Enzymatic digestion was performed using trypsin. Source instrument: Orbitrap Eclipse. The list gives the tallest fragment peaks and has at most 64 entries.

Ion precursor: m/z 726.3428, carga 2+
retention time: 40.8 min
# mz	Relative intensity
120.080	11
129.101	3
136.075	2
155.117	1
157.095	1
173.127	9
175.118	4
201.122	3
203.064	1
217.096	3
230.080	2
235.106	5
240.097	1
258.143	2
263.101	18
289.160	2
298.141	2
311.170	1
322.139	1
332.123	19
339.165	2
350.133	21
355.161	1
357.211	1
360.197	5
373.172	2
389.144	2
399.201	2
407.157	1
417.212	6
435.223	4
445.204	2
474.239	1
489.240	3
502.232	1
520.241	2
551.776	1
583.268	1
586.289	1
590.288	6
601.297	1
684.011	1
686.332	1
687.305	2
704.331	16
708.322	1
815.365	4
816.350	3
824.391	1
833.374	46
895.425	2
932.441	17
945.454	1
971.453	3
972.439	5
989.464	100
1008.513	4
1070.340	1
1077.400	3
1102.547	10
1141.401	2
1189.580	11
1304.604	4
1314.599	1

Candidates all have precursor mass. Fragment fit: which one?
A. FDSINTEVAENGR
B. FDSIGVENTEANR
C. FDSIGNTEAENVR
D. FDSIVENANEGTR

Best fit: B

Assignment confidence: secure, 99%
Peak assignments:
y9 989.464
y7 833.374
b3 350.133
b3-H2O 332.123
b2 263.101
y8 932.441
y6 704.331
y11 1189.580
immonium F 120.080
y10 1102.547
int(SI-CO) 173.127
y5 590.288
y9-NH3 972.439
y3 360.197
a2 235.106
y1 175.118
y7-H2O 815.365
y12 1304.604
y9-H2O 971.453
y4 489.240
int(SI) 201.122
y7-NH3 816.350
int(GV-CO) 129.101
int(SIG) 258.143
y2 289.160
b4-H2O 445.204
int(DSIG) 373.172
y6-NH3 687.305
b5 520.241
int(DS) 203.064
b6-H2O 601.297
y10²⁺ 551.776
b5-H2O 502.232
int(GV) 157.095
y11-H2O²⁺ 586.289
a3 322.139
int(SIGV) 357.211